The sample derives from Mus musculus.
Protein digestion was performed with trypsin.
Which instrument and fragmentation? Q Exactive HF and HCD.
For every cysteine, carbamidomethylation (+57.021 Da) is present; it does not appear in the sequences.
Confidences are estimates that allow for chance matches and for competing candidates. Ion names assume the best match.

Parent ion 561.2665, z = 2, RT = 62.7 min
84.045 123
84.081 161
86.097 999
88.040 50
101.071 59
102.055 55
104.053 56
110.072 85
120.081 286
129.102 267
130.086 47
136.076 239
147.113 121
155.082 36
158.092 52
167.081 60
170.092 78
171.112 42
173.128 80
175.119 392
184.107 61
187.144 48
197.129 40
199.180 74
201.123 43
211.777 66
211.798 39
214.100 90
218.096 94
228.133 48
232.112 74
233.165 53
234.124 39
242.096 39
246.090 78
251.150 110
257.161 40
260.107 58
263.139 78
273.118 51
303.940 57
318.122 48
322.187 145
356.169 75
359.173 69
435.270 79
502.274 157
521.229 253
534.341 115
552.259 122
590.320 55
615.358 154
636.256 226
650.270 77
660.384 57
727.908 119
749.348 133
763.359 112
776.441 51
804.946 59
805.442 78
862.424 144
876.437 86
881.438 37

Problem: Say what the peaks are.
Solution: 86.10 [immonium L/I]; 175.12 [y1]; 521.23 [y3]; 84.05 [immonium E-H2O]; 552.26 [precursor-H2O++]; 763.36 [y5]; 218.10 [a2]; 876.44 [y6]; 246.09 [b2]; 650.27 [y4]; 359.17 [b3]; 104.05 [immonium M]; 102.06 [immonium E]; 158.09 [y1-NH3]; 318.12 [y2-NH3]

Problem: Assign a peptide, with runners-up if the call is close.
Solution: NMLLEWCR [probable, 85%] / QMLLDWCR [unlikely, 10%]
Different peptides fit this precursor.

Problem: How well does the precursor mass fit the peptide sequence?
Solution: The mass error is +2.4 ppm, as the calculated m/z is 561.2652.